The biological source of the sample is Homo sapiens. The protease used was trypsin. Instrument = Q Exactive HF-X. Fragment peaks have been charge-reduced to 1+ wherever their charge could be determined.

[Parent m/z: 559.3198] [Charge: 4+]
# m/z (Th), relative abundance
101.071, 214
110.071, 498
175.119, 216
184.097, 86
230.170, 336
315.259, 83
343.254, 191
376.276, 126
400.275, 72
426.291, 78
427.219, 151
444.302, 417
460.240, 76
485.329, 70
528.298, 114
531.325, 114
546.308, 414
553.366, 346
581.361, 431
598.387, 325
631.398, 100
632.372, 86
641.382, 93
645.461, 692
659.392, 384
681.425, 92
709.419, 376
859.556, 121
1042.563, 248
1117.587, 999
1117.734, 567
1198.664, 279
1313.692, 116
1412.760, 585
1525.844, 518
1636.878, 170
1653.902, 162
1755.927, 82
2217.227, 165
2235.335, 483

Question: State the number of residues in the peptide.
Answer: Residues: 18.

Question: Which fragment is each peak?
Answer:
175.119	y1
531.325	y5
632.372	y6
1042.563	y10
1198.664	y11
1313.692	y12
1412.760	y13
1525.844	y14
1653.902	y15
343.254	b1
444.302	b2
581.361	b3
709.419	b4
1636.878	y15-NH3
426.291	b2-H2O
315.259	a1
553.366	a3
681.425	a4
101.071	imm Q
110.071	imm H
230.170	whole tag

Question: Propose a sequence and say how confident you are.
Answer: [TMT6plex]-ITHQIVDRPGQQTSVIGR 99%

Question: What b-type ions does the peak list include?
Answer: b1, b2, b3 and b4.